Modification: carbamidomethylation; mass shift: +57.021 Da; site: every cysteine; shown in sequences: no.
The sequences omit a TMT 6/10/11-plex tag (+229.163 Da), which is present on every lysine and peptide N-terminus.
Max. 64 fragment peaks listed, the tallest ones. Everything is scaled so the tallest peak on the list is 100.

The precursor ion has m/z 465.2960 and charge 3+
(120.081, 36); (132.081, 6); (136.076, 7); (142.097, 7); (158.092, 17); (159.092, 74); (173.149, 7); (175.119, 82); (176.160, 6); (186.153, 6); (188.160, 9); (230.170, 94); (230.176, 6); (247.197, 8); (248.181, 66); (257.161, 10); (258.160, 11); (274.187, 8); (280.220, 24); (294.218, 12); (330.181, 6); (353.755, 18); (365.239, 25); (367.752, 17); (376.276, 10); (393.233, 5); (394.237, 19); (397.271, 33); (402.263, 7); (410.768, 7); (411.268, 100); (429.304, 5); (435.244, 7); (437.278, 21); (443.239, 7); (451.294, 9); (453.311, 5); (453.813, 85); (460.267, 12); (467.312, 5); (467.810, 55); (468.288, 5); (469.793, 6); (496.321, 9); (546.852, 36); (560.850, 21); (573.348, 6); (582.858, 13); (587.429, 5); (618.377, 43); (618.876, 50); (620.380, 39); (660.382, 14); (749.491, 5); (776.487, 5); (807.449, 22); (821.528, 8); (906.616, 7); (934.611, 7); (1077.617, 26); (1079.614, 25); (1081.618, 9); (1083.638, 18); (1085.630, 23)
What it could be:
1) KFSLWVR (0.99)
Modifications: only the fixed ones; Calculated mass: 1392.8647 Da; Error: +1.0 ppm; Explained intensity: 46%; Source protein: PiggyBac transposable element derived 5 (Pgbd5, D3ZSZ4); Taxon: Rattus norvegicus; Stretches of unproven order: none
What each peak is: 120.081 (imm. F), 158.092 (y1-17), 159.092 (imm. W), 175.119 (y1), 230.170 (cleaved tag), 257.161 (y2-17), 274.187 (y2), 294.218 (b1(2+)), 367.752 (b2(2+)), 402.263 (b3-18(2+)), 411.268 (b3(2+)), 443.239 (y3-17), 460.267 (y3), 467.810 (b4(2+)), 560.850 (b5(2+)), 573.348 (y4), 587.429 (b1), 660.382 (y5), 807.449 (y6), 821.528 (b3), 906.616 (a4), 934.611 (b4)

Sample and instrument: Source species: Rattus norvegicus. The sample: material: whole brain. Digest: trypsin. Instrument and fragmentation method: Orbitrap Fusion, HCD.